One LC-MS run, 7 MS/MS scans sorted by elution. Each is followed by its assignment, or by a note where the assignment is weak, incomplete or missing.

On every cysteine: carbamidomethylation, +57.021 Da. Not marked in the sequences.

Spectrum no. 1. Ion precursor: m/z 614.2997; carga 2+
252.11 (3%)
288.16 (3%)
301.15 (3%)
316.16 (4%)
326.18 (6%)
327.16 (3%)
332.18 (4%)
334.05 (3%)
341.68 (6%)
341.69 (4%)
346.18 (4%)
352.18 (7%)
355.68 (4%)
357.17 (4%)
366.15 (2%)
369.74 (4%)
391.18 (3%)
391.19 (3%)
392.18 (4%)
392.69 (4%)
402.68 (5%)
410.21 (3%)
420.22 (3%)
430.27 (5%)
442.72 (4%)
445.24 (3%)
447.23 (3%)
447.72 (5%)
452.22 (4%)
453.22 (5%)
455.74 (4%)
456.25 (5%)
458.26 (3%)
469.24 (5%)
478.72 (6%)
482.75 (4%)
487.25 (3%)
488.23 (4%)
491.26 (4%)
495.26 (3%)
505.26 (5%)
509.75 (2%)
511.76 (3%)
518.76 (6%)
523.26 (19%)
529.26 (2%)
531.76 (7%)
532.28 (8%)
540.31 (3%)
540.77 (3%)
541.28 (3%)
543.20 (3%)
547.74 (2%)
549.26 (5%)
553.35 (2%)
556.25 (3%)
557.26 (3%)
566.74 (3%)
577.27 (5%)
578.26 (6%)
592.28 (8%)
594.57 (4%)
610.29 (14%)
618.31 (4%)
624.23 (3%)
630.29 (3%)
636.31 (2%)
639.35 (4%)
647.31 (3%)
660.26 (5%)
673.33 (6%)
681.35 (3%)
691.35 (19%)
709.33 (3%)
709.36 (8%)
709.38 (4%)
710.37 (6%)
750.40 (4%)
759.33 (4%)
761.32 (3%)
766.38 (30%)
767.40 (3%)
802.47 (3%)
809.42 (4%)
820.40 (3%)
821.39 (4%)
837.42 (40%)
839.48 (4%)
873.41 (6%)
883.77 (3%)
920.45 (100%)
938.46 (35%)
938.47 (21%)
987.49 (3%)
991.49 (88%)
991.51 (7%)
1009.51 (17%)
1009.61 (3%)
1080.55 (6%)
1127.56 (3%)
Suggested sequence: NHGTLSVGATAAE, probability 99%
Monoisotopic mass: 1226.5891 Da
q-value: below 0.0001
Protein's organism: Caulobacter vibrioides
Specificity: one end was not made by the enzyme
Stretches of unproven order: N1-H2, G3-L5
Peaks accounted for:
391.19,y4
618.31,y7
252.11,b2
523.26,b5
610.29,b6
709.36,b7
766.38,b8
837.42,b9
938.47,b10
1009.51,b11
505.26,b11 2+
1080.55,b12
540.77,b12 2+
592.28,b6-H2O
691.35,b7-H2O
346.18,b7-H2O 2+
820.40,b9-NH3
410.21,b9-H2O 2+
920.45,b10-H2O
991.49,b11-H2O
531.76,b12-H2O 2+
809.42,a9
301.15,int. GATA

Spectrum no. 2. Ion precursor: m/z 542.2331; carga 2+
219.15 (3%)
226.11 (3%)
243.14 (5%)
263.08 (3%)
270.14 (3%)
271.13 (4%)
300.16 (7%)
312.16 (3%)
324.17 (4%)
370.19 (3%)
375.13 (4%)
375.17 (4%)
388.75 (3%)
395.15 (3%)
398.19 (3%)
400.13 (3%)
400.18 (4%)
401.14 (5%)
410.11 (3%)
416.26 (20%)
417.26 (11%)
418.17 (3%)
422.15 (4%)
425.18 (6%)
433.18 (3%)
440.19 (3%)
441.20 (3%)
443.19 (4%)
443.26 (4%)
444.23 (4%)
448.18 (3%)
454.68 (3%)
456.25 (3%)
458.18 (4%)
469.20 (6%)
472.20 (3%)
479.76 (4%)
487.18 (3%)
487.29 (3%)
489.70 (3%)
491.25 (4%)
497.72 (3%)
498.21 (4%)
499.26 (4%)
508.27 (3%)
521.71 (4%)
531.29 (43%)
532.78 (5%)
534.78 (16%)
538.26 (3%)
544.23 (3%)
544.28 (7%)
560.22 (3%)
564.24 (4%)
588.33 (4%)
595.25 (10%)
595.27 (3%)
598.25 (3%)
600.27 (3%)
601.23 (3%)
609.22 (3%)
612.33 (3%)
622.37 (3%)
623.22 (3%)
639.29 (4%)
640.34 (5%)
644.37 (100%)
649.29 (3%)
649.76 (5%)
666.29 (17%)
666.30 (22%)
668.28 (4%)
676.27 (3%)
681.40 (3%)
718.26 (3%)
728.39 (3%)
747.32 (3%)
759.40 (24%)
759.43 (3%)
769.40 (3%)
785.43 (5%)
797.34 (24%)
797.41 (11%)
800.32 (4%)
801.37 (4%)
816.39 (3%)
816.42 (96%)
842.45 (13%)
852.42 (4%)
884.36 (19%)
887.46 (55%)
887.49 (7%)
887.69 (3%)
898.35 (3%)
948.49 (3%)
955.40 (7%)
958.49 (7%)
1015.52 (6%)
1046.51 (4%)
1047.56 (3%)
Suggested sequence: AGASMADMMAK, probability 80%
Peaks accounted for:
595.25,y5
666.30,y6
797.34,y7
884.36,y8
955.40,y9
418.17,b5
469.20,y9-H2O 2+
497.72,y10-H2O 2+
498.21,y10-NH3 2+

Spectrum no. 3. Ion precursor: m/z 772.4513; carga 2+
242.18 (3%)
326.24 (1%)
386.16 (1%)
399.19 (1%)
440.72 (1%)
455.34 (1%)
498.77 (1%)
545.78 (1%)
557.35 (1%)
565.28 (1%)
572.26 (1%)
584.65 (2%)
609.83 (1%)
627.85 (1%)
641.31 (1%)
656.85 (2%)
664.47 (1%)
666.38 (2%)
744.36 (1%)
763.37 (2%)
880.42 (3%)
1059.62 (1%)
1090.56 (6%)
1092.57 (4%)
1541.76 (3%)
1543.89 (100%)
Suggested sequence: IVLKPLYGGGGSGVAR, probability 80%
Peaks accounted for:
880.42,y10
440.72,y10 2+
1090.56,y12
545.78,y12 2+
609.83,y13 2+
666.38,y14 2+
326.24,b3
664.47,b6
1543.89,precursor

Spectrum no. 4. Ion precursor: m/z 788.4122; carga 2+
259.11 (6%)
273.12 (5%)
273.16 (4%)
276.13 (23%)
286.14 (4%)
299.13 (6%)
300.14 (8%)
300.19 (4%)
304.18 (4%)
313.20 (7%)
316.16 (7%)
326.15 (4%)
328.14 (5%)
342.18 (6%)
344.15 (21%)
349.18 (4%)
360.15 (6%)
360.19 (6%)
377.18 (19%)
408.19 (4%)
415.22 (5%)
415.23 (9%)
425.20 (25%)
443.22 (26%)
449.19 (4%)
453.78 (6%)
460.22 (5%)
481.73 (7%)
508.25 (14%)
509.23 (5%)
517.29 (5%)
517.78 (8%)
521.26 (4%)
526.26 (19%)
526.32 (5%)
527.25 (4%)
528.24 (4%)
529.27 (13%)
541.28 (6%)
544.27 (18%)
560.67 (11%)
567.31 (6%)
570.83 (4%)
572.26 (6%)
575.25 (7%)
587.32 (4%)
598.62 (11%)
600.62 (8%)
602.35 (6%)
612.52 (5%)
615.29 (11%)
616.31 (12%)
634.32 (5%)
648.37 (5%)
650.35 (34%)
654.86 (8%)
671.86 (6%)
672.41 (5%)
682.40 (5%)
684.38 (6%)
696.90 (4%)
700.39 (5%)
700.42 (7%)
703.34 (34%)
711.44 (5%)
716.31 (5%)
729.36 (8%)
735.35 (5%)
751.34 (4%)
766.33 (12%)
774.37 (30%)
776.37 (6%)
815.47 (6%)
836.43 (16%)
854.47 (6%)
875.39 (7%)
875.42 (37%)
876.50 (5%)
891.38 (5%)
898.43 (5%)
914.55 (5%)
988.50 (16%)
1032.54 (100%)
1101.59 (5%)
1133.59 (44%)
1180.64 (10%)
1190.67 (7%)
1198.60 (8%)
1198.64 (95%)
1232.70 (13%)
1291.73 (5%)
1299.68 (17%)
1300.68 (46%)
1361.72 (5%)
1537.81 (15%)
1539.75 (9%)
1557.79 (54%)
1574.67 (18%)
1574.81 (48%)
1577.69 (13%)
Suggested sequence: TNGAVTPVDAVAYAAR, probability 75%
Peaks accounted for:
836.43,y8
1032.54,y10
1133.59,y11
273.12,b3
344.15,b4
443.22,b5
544.27,b6
671.86,y14-H2O 2+
729.36,y15-NH3 2+
326.15,b4-H2O
526.26,b6-H2O
527.25,b6-NH3
316.16,a4
286.14,int. VDA
342.18,int. NGAV
377.18,int. AYAA

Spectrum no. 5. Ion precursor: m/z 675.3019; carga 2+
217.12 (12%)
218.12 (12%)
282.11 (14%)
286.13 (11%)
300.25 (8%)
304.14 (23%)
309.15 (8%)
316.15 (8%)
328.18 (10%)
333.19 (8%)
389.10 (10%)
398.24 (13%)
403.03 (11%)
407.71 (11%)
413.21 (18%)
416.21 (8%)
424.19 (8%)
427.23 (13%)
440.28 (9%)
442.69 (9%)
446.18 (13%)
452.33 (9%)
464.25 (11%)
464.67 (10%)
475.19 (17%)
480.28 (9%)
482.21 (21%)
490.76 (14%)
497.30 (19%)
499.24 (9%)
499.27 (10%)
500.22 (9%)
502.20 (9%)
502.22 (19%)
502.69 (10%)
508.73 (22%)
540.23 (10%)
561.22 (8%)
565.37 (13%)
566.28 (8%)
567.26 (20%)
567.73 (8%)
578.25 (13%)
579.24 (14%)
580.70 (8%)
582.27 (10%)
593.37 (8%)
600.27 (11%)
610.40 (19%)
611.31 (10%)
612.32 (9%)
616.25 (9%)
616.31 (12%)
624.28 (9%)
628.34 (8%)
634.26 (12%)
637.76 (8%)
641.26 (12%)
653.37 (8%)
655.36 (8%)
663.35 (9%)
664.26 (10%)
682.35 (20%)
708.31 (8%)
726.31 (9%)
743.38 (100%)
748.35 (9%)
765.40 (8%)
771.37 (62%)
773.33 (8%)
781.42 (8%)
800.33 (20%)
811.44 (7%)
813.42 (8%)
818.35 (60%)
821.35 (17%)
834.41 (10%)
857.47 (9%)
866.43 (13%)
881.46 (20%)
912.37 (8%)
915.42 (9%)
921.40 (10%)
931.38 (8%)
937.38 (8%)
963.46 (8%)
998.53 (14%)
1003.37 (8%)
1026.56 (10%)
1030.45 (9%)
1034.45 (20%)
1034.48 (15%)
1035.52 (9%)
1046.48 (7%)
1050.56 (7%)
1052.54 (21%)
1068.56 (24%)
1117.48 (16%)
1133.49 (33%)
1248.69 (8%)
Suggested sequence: SVEPPNFGSMSPT, probability 80%
Peaks accounted for:
217.12,y2
579.24,y6
726.31,y7
1034.45,y10
316.15,b3
413.21,b4
771.37,b7
915.42,b9
1046.48,b10
1133.49,b11
708.31,y7-H2O
743.38,a7

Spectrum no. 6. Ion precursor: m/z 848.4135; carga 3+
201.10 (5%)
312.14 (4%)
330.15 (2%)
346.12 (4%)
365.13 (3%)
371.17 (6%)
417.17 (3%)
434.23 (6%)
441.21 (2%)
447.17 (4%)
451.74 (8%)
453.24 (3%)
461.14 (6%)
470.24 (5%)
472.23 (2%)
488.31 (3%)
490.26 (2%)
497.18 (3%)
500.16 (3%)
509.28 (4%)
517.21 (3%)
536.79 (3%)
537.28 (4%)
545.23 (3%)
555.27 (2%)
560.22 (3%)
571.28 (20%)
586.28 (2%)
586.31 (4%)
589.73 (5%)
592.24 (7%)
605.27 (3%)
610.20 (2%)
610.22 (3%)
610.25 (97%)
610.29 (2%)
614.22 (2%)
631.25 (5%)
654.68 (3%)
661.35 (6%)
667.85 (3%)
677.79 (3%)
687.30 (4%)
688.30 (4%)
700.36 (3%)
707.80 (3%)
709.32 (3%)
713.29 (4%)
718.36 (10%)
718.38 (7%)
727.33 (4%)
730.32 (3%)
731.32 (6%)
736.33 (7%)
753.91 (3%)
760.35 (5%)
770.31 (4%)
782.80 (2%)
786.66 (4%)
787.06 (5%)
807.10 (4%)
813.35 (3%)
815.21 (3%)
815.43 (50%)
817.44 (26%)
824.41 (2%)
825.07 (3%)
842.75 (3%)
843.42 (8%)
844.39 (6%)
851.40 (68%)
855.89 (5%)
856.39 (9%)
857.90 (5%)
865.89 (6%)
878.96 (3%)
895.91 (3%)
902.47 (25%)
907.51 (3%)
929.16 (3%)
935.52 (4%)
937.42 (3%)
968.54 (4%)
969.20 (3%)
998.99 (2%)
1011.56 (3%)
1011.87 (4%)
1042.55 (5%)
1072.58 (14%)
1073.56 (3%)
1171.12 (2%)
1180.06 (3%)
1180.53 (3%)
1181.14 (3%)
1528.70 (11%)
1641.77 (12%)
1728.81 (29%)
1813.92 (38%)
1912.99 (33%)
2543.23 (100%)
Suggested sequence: ANCDGLVGPTHSYVGLSPGNLASTR, probability 99%
Monoisotopic mass: 2542.2234 Da
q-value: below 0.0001
Protein's organism: Caulobacter vibrioides
Specificity: one end was not made by the enzyme
Stretches of unproven order: A1-C3, D4-L6, P9-S12, N20-L21, A22-R25
Peaks accounted for:
434.23,y4
661.35,y6
718.38,y7
815.43,y8
902.47,y9
451.74,y9 2+
1072.58,y11
536.79,y11 2+
586.31,y12 2+
667.85,y13 2+
878.96,y17 2+
1813.92,y18
1912.99,y19
346.12,b3
631.25,b6
730.32,b7
605.27,b12 2+
736.33,b14 2+
1528.70,b15
1641.77,b16
1728.81,b17
500.16,b5-H2O
614.22,b6-NH3
713.29,b7-NH3
770.31,b8-NH3
677.79,b13-H2O 2+
727.33,b14-H2O 2+
855.89,b17-H2O 2+
856.39,b17-NH3 2+
842.75,precursor-NH3 3+
2543.23,precursor

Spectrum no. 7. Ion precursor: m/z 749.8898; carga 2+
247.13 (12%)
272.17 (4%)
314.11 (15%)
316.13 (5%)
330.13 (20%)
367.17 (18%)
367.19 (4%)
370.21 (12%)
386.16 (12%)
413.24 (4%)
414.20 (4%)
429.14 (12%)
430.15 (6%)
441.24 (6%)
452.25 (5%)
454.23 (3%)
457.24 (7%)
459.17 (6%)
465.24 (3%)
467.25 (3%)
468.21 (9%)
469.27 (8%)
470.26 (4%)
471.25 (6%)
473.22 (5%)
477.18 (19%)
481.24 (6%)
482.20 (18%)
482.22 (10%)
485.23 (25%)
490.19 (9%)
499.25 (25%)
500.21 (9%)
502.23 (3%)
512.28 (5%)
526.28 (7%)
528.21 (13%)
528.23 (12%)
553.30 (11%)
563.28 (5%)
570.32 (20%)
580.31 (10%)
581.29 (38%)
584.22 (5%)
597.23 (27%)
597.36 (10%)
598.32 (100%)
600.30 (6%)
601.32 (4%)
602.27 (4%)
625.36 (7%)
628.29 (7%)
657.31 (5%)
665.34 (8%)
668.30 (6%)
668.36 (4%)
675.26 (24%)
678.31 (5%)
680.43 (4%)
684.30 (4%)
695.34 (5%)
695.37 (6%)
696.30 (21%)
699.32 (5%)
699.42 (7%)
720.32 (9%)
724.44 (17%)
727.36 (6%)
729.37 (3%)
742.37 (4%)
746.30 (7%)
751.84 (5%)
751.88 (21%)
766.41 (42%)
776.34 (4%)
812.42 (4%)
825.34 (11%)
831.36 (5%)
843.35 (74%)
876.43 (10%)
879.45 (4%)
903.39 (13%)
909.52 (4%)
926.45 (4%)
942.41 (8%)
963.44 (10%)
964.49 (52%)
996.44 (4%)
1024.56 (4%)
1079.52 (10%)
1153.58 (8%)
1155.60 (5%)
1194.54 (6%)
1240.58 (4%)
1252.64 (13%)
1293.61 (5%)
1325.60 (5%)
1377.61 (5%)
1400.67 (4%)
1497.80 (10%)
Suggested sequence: AAIGQAIVGQDEVVE, probability 75%
Peaks accounted for:
247.13,y2
441.24,b5
512.28,b6
625.36,b7
724.44,b8
909.52,b10
1024.56,b11
1153.58,b12
1252.64,b13
457.24,y4-H2O

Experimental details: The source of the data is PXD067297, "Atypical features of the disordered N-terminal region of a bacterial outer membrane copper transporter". The specimen is from Caulobacter vibrioides NA1000. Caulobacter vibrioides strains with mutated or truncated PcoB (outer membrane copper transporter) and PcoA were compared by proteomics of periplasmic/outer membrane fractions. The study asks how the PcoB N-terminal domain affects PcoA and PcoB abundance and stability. Experimental condition: strain: NA1000; medium: PYE. Proteolysis was carried out with trypsin. MS used: timsTOF Pro.